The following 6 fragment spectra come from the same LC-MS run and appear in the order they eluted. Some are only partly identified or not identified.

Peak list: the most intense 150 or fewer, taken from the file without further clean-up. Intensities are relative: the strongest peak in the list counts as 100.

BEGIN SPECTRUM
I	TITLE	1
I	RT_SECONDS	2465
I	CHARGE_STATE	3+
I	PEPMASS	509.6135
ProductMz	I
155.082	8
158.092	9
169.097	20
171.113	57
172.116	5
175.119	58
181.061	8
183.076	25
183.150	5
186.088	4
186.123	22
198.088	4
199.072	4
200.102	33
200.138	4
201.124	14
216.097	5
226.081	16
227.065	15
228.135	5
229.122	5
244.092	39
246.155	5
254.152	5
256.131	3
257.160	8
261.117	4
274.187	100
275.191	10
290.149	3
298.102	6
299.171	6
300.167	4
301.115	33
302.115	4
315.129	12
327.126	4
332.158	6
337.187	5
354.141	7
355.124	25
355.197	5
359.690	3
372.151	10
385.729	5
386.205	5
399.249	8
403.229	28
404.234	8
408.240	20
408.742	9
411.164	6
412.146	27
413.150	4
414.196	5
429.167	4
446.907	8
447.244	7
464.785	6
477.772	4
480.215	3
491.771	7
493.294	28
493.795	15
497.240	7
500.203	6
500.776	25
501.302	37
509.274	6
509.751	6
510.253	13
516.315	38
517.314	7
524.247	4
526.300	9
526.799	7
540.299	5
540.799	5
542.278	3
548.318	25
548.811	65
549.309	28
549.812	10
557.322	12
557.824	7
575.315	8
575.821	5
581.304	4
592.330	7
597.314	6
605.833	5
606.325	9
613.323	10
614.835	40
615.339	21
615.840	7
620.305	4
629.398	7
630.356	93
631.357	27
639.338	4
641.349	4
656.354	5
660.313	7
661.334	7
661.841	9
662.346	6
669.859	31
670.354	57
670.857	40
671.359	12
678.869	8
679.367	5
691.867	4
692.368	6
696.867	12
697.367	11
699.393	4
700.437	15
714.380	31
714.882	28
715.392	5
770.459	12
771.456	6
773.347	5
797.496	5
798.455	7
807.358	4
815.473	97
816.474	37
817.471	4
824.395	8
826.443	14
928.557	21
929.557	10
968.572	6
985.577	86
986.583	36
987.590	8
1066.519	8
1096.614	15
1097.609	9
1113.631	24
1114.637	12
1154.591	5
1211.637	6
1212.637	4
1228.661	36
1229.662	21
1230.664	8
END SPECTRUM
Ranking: {"VAQDQGIK(cam)NLEVR": "highly likely, 90%"}
Mods: carbamidomethylation on K8
Theoretical neutral mass: 1525.8213 Da
Share of listed intensity explained: 70%
Cleavages seen: 12 of 12
Observed mass: 1525.819 Da
Explained peaks: 158.092 is y_1-NH3+, 171.113 is b_2+, 172.116 is b_2+ M+1, 175.119 is y_1+, 186.088 is internal-QG, 200.102 is internal-AQ, 200.138 is internal-NL-CO, 216.097 is internal-QD-CO, 228.135 is internal-NL, 244.092 is internal-QD, 257.160 is y_2-NH3+, 274.187 is y_2+, 275.191 is y_2+ M+1, 299.171 is b_3+, 300.167 is internal-K(cam)N, 301.115 is internal-DQG, 315.129 is internal-AQD, 372.151 is internal-QDQ, 386.205 is y_3-NH3+, 403.229 is y_3+, 404.234 is y_3+ M+1, 408.240 is y_6++, 408.742 is y_6++ M+1, 414.196 is b_4+, 464.785 is y_7++, 493.294 is y_8++, 493.795 is y_8++ M+1, 516.315 is y_4+, 517.314 is y_4+ M+1, 524.247 is b_5-H2O+, 548.318 is y_9-H2O++, 548.811 is y_9-NH3++, 549.309 is y_9-NH3++ M+1, 549.812 is y_9-NH3++ M+2, 557.322 is y_9++, 557.824 is y_9++ M+1, 605.833 is y_10-H2O++, 606.325 is y_10-NH3++, 614.835 is y_10++, 615.339 is y_10++ M+1, 615.840 is y_10++ M+2, 630.356 is y_5+, 631.357 is y_5+ M+1, 669.859 is y_11-H2O++, 670.354 is y_11-NH3++, 670.857 is y_11-NH3++ M+1, 671.359 is y_11-NH3++ M+2, 678.869 is y_11++, 679.367 is y_11++ M+1, 714.380 is y_12++, 714.882 is y_12++ M+1, 815.473 is y_6+, 816.474 is y_6+ M+1, 817.471 is y_6+ M+2, 928.557 is y_7+, 929.557 is y_7+ M+1, 985.577 is y_8+, 986.583 is y_8+ M+1, 987.590 is y_8+ M+2, 1096.614 is y_9-NH3+, 1097.609 is y_9-NH3+ M+1, 1113.631 is y_9+, 1114.637 is y_9+ M+1, 1211.637 is y_10-NH3+, 1212.637 is y_10-NH3+ M+1, 1228.661 is y_10+, 1229.662 is y_10+ M+1, 1230.664 is y_10+ M+2

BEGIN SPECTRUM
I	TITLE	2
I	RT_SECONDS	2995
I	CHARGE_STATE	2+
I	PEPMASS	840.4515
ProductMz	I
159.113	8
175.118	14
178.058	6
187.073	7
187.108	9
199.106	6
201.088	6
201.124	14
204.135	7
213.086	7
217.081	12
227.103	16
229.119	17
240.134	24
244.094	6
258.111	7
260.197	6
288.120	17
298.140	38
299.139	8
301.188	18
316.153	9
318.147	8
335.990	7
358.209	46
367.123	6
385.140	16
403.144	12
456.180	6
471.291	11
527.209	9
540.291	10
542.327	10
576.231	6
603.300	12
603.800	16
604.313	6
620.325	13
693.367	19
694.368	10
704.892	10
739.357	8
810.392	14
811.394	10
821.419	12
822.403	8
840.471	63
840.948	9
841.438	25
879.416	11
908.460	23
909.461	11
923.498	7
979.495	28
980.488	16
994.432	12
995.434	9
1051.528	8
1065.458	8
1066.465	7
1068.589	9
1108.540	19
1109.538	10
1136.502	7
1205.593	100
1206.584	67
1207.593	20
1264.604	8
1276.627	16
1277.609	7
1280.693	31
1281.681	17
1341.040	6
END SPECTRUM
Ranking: {"AAEKPDQGEVLAIGPGK": "almost certain, 99%"}
Mods: none
Theoretical neutral mass: 1678.8890 Da
Share of listed intensity explained: 13%
Cleavages seen: 7 of 16
Observed mass: 1678.888 Da
Cleavage: one end was not made by the enzyme
Explained peaks: 187.108 is y_2-NH3+, 204.135 is y_2+, 301.188 is y_3+, 358.209 is y_4+, 471.291 is y_5+, 542.327 is y_6+, 704.892 is y_14++, 1280.693 is y_13+

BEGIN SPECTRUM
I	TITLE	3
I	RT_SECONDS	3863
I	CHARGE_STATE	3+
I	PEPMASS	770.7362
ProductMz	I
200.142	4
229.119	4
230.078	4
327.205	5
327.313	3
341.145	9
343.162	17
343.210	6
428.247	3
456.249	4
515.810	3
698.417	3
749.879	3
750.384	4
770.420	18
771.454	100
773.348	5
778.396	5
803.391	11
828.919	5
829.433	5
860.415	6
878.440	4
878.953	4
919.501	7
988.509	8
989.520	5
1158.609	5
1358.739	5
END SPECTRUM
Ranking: {"LDNLVVTGPDGAAVK(cam)PENASTGK": "less likely, 30%"}
Observed mass: 2309.187 Da
Explained peaks: 229.119 is b_2+, 230.078 is internal-DN, 327.205 is internal-NLV, 341.145 is internal-PEN, 343.162 is b_3+, 456.249 is b_4+, 749.879 is y_15++, 750.384 is y_15++ M+1, 778.396 is y_16++, 803.391 is y_8+, 828.919 is y_17++, 878.440 is y_18++, 988.509 is y_9+, 989.520 is y_9+ M+1, 1158.609 is y_11+

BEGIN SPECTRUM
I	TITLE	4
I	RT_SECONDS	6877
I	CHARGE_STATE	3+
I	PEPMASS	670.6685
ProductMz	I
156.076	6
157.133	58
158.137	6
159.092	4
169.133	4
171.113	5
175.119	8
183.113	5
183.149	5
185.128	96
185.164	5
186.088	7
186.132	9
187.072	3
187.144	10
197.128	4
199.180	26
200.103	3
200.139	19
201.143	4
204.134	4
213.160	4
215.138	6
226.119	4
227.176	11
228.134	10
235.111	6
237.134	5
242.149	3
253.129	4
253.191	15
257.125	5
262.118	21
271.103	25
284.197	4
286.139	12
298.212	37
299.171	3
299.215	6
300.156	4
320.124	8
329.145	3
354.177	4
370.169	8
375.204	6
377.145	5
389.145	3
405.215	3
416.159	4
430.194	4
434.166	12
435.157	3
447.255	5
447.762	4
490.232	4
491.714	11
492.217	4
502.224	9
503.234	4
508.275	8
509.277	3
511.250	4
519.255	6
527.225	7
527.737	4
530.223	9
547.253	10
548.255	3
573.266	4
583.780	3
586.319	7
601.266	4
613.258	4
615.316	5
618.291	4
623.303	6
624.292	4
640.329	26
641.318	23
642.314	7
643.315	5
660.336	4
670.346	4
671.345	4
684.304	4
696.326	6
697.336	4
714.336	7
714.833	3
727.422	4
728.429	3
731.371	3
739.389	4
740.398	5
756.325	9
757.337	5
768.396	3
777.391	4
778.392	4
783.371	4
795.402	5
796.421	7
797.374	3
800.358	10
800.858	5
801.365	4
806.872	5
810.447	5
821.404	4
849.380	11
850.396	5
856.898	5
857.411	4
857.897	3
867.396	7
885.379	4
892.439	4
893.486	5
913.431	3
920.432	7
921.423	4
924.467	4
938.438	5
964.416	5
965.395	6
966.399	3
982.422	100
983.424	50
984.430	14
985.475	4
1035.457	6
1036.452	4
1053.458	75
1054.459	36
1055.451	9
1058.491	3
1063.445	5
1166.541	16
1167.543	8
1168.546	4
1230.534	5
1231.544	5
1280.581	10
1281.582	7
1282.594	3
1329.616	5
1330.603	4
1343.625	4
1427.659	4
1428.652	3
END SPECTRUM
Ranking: {"LALLGDFNIAPEDRDVHD": "almost certain, 99%"}
Mods: none
Theoretical neutral mass: 2008.9854 Da
Share of listed intensity explained: 61%
Cleavages seen: 11 of 17
Observed mass: 2008.984 Da
Cleavage: one end was not made by the enzyme
Explained peaks: 157.133 is a_2+, 158.137 is a_2+ M+1, 171.113 is internal-LG, 185.128 is b_2+, 186.132 is b_2+ M+1, 199.180 is internal-LL-CO, 200.139 is internal-NI-CO, 201.143 is internal-NI-CO M+1, 227.176 is internal-LL, 228.134 is internal-NI, 237.134 is internal-VH, 262.118 is internal-FN, 271.103 is y_2+, 284.197 is internal-LLG, 286.139 is internal-LGD, 298.212 is b_3+, 299.171 is internal-NIA, 299.215 is b_3+ M+1, 320.124 is internal-GDF, 370.169 is y_3+, 375.204 is internal-FNI, 377.145 is internal-DFN, 434.166 is internal-GDFN, 490.232 is internal-DFNI, 491.714 is y_8++, 492.217 is y_8++ M+1, 583.780 is y_10++, 613.258 is internal-PEDRD, 714.336 is y_12++, 714.833 is y_12++ M+1, 756.325 is y_6+, 800.358 is y_14++, 800.858 is y_14++ M+1, 801.365 is y_14++ M+2, 856.898 is y_15++, 913.431 is y_16++, 964.416 is y_8-H2O+, 965.395 is y_8-NH3+, 966.399 is y_8-NH3+ M+1, 982.422 is y_8+, 983.424 is y_8+ M+1, 984.430 is y_8+ M+2, 1035.457 is y_9-H2O+, 1036.452 is y_9-H2O+ M+1, 1053.458 is y_9+, 1054.459 is y_9+ M+1, 1166.541 is y_10+, 1167.543 is y_10+ M+1, 1168.546 is y_10+ M+2, 1280.581 is y_11+, 1281.582 is y_11+ M+1, 1282.594 is y_11+ M+2, 1427.659 is y_12+, 1428.652 is y_12+ M+1

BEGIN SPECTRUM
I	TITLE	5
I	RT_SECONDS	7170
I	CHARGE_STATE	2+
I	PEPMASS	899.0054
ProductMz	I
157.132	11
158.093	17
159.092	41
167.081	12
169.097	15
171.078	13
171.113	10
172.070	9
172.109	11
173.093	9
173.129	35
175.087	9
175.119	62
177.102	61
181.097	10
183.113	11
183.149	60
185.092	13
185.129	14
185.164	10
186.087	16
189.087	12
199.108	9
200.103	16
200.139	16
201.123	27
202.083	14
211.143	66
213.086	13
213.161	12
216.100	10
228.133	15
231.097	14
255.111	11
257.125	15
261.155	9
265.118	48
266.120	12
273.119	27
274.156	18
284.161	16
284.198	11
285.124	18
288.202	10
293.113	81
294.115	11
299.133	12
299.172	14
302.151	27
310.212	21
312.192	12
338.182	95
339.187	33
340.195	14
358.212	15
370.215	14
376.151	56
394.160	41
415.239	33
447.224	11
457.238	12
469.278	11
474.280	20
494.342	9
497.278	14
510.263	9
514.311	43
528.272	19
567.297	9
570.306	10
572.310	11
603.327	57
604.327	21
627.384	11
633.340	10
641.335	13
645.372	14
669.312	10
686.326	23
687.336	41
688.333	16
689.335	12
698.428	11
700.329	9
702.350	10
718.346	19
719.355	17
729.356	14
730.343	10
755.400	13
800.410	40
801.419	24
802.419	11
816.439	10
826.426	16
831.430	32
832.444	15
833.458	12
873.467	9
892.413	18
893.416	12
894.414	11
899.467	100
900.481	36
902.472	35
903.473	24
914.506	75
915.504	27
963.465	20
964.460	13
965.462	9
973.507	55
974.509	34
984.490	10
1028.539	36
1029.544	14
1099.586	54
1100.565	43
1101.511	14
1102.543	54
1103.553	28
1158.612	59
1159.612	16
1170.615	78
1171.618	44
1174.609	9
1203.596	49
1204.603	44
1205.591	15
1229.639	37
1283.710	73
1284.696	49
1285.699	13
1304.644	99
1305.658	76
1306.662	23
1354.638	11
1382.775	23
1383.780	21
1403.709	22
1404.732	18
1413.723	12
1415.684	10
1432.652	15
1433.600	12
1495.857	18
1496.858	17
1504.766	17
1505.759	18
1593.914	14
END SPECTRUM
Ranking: {"(cam)-FPLVIAANPALSASNVR": "about even, 55%"}
Observed mass: 1795.996 Da
Explained peaks: 158.093 is y_1-NH3+, 175.119 is y_1+, 177.102 is a_1+, 255.111 is internal-ASN-H2O, 257.125 is internal-AAN, 273.119 is internal-ASN, 274.156 is a_2+, 284.198 is internal-VIA, 302.151 is b_2+, 310.212 is internal-PLV, 415.239 is b_3+, 514.311 is b_4+, 627.384 is b_5+, 633.340 is y_6+, 698.428 is b_6+, 914.506 is y_9+, 915.504 is y_9+ M+1, 1028.539 is y_10+, 1029.544 is y_10+ M+1, 1099.586 is y_11+, 1170.615 is y_12+, 1171.618 is y_12+ M+1, 1283.710 is y_13+, 1382.775 is y_14+, 1383.780 is y_14+ M+1, 1495.857 is y_15+, 1496.858 is y_15+ M+1

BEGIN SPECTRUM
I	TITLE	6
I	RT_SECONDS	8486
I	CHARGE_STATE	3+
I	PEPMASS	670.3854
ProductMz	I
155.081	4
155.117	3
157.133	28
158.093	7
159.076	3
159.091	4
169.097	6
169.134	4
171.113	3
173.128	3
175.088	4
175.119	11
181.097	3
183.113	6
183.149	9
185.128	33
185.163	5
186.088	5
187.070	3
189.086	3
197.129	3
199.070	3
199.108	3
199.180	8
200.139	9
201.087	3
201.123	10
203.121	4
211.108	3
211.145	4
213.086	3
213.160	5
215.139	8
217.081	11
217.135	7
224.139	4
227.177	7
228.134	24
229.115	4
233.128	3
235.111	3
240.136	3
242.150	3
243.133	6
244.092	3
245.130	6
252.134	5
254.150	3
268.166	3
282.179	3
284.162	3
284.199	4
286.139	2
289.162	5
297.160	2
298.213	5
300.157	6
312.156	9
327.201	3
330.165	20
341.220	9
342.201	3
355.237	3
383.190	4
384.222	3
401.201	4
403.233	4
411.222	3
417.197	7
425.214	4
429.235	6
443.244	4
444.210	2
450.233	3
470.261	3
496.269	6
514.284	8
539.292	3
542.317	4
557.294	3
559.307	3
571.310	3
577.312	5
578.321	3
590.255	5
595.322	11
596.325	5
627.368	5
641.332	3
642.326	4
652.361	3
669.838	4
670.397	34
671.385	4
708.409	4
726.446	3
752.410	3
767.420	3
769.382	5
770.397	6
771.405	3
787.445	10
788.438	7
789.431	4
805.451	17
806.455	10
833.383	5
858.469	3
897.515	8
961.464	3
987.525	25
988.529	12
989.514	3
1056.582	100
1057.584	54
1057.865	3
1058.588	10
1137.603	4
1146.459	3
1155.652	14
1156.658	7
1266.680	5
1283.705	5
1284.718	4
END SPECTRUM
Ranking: {"LALSEIVQVPT(-h2o)APIGIYSR": "highly likely, 85%"}
Mods: dehydration on T11
Theoretical neutral mass: 2008.1357 Da
Share of listed intensity explained: 67%
Cleavages seen: 12 of 18
Observed mass: 2008.134 Da
Explained peaks: 155.081 is internal-T(-h2o)A, 157.133 is a_2+, 158.093 is y_1-NH3+, 169.097 is internal-AP, 169.134 is internal-VP-CO, 171.113 is internal-IG, 173.128 is internal-LS-CO, 175.119 is y_1+, 181.097 is internal-PT(-h2o), 183.113 is internal-LS-H2O, 183.149 is internal-PI-CO, 185.128 is b_2+, 185.163 is internal-IV-CO, 189.086 is internal-SE-CO, 197.129 is internal-VP, 199.070 is internal-SE-H2O, 200.139 is internal-VQ-CO, 201.123 is internal-LS, 211.145 is internal-PI, 213.160 is internal-IV, 215.139 is internal-EI-CO, 217.081 is internal-SE, 228.134 is internal-VQ, 243.133 is internal-EI, 252.134 is internal-PT(-h2o)A, 268.166 is internal-PIG, 282.179 is internal-API, 284.199 is internal-IGI, 289.162 is y_5-H2O++, 298.213 is b_3+, 312.156 is internal-LSE-H2O, 327.201 is internal-VQV, 330.165 is internal-LSE, 341.220 is internal-IVQ, 342.201 is internal-EIV, 401.201 is internal-ALSE, 403.233 is y_7++, 425.214 is y_3+, 429.235 is internal-SEIV, 470.261 is internal-EIVQ, 496.269 is b_5-H2O+, 514.284 is b_5+, 577.312 is y_5-H2O+, 578.321 is y_5-H2O+ M+1, 595.322 is y_5+, 596.325 is y_5+ M+1, 627.368 is b_6+, 708.409 is y_6+, 726.446 is b_7+, 787.445 is y_7-H2O+, 788.438 is y_7-NH3+, 805.451 is y_7+, 806.455 is y_7+ M+1, 858.469 is y_8-H2O+, 1056.582 is y_10+, 1057.584 is y_10+ M+1, 1058.588 is y_10+ M+2, 1155.652 is y_11+, 1156.658 is y_11+ M+1, 1266.680 is y_12-NH3+, 1283.705 is y_12+, 1284.718 is y_12+ M+1

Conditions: Species sampled: Cupriavidus metallidurans CH34. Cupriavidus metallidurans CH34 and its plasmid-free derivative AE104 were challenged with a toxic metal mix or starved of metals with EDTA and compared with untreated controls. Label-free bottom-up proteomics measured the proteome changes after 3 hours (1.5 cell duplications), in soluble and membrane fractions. The sample: medium: Tris-buffered mineral salt medium with sodium gluconate. The digest was prepared with trypsin. Measured on Orbitrap Exploris 480 (HCD).